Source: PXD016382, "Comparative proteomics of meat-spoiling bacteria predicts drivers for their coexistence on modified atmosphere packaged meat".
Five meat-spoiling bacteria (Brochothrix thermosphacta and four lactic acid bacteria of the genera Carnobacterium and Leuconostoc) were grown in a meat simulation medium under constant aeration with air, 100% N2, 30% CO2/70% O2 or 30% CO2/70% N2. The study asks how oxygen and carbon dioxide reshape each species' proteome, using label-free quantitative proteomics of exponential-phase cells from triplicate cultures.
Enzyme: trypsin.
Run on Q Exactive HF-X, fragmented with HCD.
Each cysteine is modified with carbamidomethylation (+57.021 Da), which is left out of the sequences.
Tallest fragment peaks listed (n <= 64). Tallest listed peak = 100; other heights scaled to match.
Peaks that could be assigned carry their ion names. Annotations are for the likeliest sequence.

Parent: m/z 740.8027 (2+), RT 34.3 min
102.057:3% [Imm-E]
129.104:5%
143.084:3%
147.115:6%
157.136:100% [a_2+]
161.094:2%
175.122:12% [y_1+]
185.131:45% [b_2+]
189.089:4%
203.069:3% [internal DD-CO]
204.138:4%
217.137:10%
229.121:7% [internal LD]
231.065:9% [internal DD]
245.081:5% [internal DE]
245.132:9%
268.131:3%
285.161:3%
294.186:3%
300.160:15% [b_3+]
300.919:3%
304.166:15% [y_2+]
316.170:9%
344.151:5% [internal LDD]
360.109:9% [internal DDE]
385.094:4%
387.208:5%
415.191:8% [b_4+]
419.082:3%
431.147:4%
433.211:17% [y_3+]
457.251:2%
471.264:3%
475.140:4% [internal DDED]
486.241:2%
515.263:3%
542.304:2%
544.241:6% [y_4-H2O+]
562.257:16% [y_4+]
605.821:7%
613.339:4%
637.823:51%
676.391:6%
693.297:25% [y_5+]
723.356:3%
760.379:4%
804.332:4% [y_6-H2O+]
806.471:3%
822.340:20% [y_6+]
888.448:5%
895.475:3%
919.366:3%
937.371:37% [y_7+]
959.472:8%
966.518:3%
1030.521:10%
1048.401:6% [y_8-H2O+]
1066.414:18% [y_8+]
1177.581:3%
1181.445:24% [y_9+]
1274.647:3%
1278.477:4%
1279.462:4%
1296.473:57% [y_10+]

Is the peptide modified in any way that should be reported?
Modifications to report: none.

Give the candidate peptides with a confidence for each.
ALDDEDEMEEER - 0.99